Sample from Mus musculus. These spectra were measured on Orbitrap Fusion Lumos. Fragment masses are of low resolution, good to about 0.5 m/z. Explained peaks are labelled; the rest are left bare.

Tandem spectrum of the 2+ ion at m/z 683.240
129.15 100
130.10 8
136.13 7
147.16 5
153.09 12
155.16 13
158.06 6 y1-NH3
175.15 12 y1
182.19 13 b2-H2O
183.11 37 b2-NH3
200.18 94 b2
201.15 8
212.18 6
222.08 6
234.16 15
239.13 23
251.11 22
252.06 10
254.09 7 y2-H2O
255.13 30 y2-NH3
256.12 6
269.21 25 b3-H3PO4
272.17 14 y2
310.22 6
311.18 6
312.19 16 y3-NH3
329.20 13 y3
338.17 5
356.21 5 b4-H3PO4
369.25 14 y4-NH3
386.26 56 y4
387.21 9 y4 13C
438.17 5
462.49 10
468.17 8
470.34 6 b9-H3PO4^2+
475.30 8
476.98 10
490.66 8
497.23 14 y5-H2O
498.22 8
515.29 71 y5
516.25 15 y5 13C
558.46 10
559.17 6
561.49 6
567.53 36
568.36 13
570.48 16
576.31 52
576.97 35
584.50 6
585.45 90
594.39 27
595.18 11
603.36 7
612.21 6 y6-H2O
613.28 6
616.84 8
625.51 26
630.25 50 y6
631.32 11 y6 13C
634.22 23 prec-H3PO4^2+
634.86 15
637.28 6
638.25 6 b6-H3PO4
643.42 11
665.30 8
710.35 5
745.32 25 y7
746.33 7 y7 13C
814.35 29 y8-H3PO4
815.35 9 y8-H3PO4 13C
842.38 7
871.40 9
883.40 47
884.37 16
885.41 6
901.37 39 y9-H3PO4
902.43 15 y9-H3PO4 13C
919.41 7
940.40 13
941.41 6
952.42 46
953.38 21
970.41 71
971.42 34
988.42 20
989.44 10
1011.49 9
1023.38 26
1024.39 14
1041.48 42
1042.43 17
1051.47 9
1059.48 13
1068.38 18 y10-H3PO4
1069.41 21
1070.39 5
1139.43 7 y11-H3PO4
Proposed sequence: KAS[Phospho]SS[Phospho]DDEGGPR - 80%; else KAS[Phospho]S[Phospho]SDDEGGPR - 10%; else KASS[Phospho]S[Phospho]DDEGGPR - 10%
Positional isomers that this scan does not fully resolve.
Source protein: A-kinase anchor protein 12 (Akap12, Q9WTQ5); Residues: 680-691; Neutral mass: 1364.465 Da